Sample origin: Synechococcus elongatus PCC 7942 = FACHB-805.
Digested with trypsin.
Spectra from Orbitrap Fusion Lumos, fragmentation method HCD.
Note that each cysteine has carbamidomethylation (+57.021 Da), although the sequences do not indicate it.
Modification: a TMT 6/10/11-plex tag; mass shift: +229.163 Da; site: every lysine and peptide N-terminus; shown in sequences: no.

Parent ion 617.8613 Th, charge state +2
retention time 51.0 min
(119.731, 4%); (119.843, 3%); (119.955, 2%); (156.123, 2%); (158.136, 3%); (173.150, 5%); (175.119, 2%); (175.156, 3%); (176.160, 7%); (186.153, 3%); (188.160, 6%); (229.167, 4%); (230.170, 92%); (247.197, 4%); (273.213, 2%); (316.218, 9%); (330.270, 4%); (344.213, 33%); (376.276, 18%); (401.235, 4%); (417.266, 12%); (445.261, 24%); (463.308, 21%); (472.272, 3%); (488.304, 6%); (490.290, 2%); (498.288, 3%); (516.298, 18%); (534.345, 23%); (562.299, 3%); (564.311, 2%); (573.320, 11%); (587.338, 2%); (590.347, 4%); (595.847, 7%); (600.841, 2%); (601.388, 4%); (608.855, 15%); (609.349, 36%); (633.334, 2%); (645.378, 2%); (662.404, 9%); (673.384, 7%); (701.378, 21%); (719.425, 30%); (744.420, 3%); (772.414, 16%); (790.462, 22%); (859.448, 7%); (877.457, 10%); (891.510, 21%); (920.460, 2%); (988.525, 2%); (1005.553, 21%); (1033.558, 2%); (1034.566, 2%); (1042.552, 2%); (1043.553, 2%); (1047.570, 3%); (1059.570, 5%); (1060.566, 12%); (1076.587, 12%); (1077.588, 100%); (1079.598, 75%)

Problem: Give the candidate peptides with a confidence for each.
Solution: NTAGQASK (very high)

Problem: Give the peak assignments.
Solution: whole tag (230.170), a1 (316.218), b1 (344.213), y1 (376.276), a2 (417.266), b2 (445.261), y2 (463.308), a3 (488.304), b3-H2O (498.288), b3 (516.298), y3 (534.345), b4 (573.320), prec-H2O++ (608.855), prec-NH3++ (609.349), y4-NH3 (645.378), y4 (662.404), a5 (673.384), b5 (701.378), y5 (719.425), a6 (744.420), b6 (772.414), y6 (790.462), b7 (859.448), y7 (891.510)

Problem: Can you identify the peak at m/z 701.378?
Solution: That peak, m/z 701.378, is b5: the first 5 residues (NTAGQ), charge 1+.

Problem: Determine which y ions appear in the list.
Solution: y1, y2, y3, y4, y5, y6 and y7.

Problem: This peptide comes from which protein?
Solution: Fructose-1,6-bisphosphate aldolase (cbbA, Q8VW88), residues 324 to 331.

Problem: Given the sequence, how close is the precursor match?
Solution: The error is -0.2 ppm, given a calculated m/z of 617.8614.